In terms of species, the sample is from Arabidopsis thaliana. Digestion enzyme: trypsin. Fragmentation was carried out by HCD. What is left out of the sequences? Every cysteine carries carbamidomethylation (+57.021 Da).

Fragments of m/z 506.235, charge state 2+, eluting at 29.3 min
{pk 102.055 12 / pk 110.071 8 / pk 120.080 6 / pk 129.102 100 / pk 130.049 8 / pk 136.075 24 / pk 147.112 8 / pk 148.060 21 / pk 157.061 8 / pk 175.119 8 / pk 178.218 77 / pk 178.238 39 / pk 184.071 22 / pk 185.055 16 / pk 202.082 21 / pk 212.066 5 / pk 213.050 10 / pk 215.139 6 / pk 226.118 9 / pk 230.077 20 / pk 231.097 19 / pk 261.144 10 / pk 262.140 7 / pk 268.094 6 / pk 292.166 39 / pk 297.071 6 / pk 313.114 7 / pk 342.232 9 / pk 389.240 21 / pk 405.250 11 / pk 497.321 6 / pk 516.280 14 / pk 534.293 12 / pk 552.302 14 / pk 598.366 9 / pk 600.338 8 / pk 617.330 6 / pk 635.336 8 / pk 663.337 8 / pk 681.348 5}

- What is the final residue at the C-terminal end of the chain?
  Glutamate, E.

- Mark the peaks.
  {"y1 +E": 148.060, "y2 +L": 261.144, "y3 +K": 389.240, "y4 +Y": 552.302, "y5 +E": 681.348, "b2 +ND": 230.077, "y1-H2O": 130.049, "y4-H2O": 534.293, "y5-H2O": 663.337, "b2-H2O": 212.066, "b2-NH3": 213.050, "b3-H2O": 313.114, "a2": 202.082, "int(YKL)": 405.250, "Imm-E": 102.055, "Imm-Y": 136.075}

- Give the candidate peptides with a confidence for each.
  NDTEYKLE
Reliability: 99%
Alternatives: nothing close